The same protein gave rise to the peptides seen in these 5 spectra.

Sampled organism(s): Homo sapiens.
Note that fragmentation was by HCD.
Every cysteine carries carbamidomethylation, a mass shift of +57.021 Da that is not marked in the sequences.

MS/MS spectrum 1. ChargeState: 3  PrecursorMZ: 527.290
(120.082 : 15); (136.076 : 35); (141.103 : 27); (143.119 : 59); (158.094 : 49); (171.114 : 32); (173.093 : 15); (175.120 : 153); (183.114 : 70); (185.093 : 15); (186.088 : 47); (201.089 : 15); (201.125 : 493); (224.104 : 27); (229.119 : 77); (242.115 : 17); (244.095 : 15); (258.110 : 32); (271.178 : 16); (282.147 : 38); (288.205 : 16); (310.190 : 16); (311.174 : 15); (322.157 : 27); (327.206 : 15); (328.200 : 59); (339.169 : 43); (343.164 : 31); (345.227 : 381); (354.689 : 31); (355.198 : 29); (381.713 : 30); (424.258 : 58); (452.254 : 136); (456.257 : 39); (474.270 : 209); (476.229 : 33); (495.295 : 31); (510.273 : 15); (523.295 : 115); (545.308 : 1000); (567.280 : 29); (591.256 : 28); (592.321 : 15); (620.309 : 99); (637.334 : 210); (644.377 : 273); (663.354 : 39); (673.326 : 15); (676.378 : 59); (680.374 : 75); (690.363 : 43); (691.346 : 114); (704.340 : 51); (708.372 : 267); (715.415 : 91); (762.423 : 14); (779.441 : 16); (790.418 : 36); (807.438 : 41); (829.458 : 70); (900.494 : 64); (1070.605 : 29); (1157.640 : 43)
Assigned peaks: y1 175.120, y2 288.205, y3 345.227, y4 474.270, y5 545.308, y6 644.377, y7 715.415, y8 829.458, y9 900.494, y11 1070.605, y12 1157.640, y14++ 676.378, b2 229.119, b6 567.280, y1-NH3 158.094, y2-NH3 271.178, y3-NH3 328.200, y4-H2O 456.257, a2 201.125, internal-GL-CO 143.119, internal-GL 171.114, internal-AE-CO 173.093, internal-PS 185.093, internal-AN 186.088, internal-AE 201.089, internal-PSG-H2O 224.104, internal-PSG 242.115, internal-AEG 258.110, internal-PPS 282.147, internal-PPSG 339.169, internal-PSGL 355.198, internal-PPSGL 452.254
Putative peptide: N(deam)LPPSGLANAVAEGIR - 99%

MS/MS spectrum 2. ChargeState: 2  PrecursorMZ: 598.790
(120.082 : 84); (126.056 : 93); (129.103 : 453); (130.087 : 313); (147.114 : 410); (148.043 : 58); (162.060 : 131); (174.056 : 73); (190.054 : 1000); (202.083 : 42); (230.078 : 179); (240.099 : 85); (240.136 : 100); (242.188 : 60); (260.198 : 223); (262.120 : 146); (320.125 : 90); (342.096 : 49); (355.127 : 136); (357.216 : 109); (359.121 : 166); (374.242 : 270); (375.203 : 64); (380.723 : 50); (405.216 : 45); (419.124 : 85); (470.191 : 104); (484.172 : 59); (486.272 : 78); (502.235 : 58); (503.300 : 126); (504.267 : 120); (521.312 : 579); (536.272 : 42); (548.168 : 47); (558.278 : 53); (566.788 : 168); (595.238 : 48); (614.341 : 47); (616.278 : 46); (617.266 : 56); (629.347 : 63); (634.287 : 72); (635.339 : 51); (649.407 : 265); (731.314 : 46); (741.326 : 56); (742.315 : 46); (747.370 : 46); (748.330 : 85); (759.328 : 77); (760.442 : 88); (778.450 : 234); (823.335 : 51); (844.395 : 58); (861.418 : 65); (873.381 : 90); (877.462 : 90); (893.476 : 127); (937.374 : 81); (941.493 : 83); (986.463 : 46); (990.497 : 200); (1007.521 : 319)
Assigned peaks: y1 147.114, y2 260.198, y3 374.242, y4 521.312, y5 649.407, y6 778.450, y7 893.476, y8 1007.521, y8++ 504.267, b1 190.054, b3 419.124, b4 548.168, b6 823.335, b7 937.374, y1-H2O 129.103, y1-NH3 130.087, y2-H2O 242.188, y3-NH3 357.216, y4-H2O 503.300, y6-H2O 760.442, y6-H2O++ 380.723, y8-NH3 990.497, b2-CH4SO 240.099, b3-CH4SO 355.127, b4-CH4SO 484.172, b7-CH4SO 873.381, b8-CH4SO 986.463, a1 162.060, precursor-CH4SO++ 566.788, internal-ND-CO 202.083, internal-ND 230.078, internal-FN 262.120, internal-NDE 359.121, internal-FNL 375.203, internal-EKF 405.216, Imm-F 120.082
Putative peptide: (ac)-M(ox)NDEKFNLK - 99%

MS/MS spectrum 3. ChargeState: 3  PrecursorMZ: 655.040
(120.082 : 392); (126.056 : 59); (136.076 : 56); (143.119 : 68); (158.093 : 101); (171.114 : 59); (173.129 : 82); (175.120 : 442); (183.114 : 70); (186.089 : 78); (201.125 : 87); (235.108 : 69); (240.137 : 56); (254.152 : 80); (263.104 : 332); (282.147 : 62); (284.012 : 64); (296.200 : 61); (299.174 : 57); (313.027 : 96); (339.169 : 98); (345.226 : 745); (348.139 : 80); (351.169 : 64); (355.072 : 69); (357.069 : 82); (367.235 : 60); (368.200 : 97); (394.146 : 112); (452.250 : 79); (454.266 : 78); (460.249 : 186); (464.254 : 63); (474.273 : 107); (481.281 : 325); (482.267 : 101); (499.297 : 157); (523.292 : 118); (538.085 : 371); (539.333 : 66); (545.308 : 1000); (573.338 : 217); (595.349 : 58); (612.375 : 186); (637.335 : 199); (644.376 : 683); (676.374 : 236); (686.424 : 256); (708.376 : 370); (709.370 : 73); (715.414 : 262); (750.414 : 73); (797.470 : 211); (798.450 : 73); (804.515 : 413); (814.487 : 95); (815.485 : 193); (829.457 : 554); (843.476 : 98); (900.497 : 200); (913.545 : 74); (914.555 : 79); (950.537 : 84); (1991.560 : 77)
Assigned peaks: y1 175.120, y3 345.226, y4 474.273, y5 545.308, y6 644.376, y7 715.414, y8 829.457, y9 900.497, y14++ 676.374, b2 201.125, b6 612.375, b10 950.537, y1-NH3 158.093, b2-H2O 183.114, b3-H2O 296.200, b4-H2O 367.235, b5-H2O 481.281, b5-NH3 482.267, b6-NH3 595.349, a2 173.129, internal-GL-CO 143.119, internal-GL 171.114, internal-AN 186.089, internal-PPS 282.147, internal-LAN 299.174, internal-PPSG 339.169, internal-PPSGL 452.250, internal-PPSGLA 523.292
Putative peptide: ISLANLPPSGLANAVAEGIR - 99%

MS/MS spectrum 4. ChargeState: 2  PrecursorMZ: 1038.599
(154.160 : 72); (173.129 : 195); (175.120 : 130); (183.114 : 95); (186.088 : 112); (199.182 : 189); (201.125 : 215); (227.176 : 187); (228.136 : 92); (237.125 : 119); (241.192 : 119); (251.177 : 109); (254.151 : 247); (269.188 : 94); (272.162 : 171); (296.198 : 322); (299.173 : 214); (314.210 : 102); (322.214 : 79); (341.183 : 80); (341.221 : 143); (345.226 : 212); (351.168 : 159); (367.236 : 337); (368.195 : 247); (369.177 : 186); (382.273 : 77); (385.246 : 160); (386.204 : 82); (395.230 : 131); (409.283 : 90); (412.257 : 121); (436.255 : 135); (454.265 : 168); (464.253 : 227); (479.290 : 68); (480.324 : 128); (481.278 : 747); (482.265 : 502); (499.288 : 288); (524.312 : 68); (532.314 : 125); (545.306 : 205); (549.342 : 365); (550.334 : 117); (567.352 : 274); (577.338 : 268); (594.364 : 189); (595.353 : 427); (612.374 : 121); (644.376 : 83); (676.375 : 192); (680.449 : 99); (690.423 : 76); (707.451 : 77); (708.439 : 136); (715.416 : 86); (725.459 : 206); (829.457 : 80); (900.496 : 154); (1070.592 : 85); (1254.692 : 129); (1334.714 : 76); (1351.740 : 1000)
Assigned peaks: y1 175.120, y3 345.226, y5 545.306, y6 644.376, y7 715.416, y8 829.457, y9 900.496, y11 1070.592, y13 1254.692, y14 1351.740, y14++ 676.375, b2 227.176, b3 314.210, b6 612.374, b7 725.459, y14-NH3 1334.714, b3-H2O 296.198, b4-H2O 409.283, b5-H2O 480.324, b6-H2O 594.364, b6-NH3 595.353, b7-H2O 707.451, b7-NH3 708.439, a2 199.182, internal-SLA-H2O 254.151, internal-SLA 272.162, internal-LAN 299.173, internal-ISLA 385.246, internal-SLAN 386.204, internal-LPPS 395.230, internal-LANL 412.257
Putative peptide: LISLANLPPSGLANAVAEGIR - 99%

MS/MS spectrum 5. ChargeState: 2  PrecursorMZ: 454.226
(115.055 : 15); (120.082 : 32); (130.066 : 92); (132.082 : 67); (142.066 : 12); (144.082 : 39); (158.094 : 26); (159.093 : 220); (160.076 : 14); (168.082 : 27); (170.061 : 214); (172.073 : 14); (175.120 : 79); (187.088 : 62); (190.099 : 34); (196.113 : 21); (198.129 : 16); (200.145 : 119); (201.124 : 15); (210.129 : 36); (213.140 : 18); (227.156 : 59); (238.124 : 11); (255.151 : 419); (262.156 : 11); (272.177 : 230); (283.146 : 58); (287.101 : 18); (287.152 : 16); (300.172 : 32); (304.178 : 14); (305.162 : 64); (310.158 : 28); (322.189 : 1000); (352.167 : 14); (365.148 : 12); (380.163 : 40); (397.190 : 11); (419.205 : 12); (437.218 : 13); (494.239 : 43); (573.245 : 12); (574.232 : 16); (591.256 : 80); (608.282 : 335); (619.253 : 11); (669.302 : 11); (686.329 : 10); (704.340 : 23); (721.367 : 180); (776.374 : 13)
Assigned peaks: y1 175.120, y2 322.189, y3 437.218, y4 494.239, y5 608.282, y6 721.367, b2 300.172, y1-NH3 158.094, y2-H2O 304.178, y2-NH3 305.162, y3-H2O 419.205, y5-NH3 591.256, y6-NH3 704.340, b3-NH3 397.190, a2 272.177, internal-NG 172.073, internal-NGD 287.101, Imm-F 120.082, Imm-W 159.093
Putative peptide: WLNGDFR - 99%

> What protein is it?
Hepatitis A virus cellular receptor 2 (HAVCR2, Q8TDQ0).

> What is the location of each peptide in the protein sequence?
WLNGDFR (83-89), MNDEKFNLK (118-126), LISLANLPPSGLANAVAEGIR (239-259), ISLANLPPSGLANAVAEGIR (240-259), NLPPSGLANAVAEGIR (244-259).

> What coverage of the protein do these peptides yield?
Residue count: 37 covered of 301 total (12%).